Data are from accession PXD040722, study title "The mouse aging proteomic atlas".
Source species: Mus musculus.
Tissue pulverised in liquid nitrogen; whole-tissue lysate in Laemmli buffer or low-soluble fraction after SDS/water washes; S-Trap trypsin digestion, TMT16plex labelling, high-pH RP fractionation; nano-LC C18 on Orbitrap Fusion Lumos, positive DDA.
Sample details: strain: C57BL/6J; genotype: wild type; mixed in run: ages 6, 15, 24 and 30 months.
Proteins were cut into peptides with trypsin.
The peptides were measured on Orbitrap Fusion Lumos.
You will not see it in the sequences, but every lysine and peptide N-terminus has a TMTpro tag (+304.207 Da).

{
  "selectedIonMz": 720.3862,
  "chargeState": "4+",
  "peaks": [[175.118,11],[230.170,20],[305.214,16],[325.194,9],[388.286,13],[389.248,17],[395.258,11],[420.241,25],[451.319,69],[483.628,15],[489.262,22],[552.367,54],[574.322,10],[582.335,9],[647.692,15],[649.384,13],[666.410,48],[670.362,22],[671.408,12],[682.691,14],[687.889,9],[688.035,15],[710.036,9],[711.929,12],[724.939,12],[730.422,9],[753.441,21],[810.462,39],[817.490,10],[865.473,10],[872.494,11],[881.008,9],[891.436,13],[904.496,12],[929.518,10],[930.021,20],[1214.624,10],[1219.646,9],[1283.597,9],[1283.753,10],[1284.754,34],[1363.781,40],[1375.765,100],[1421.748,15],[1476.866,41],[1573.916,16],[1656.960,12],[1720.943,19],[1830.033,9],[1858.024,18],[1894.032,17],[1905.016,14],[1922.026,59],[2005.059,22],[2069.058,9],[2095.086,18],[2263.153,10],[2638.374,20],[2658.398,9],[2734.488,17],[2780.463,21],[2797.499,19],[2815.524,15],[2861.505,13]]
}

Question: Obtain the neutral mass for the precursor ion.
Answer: The neutral mass is 2877.516 Da, from (m/z − 1.00728) × 4.

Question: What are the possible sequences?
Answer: KPDREEIPM[+15.9949]SNM[+15.9949]GSNTK
How sure: secure, 99%

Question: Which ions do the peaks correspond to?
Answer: 451.32: y1, 1922.03: b11, 552.37: y2, 666.41: y3, 1476.87: b7, 1363.78: b6, 810.46: y5, 2005.06: b12-CH4SO, 753.44: y4, 1720.94: b9, 1858.02: b11-CH4SO, 1894.03: a11, 1573.92: b8, 305.21: tag ion, 1905.02: b11-NH3, 649.38: y3-NH3, 904.50: b10++, 1656.96: b9-CH4SO, 574.32: b9+++, 2263.15: b15-CH4SO, 730.42: b7-NH3++, 325.19: y3-NH3++, 2069.06: b12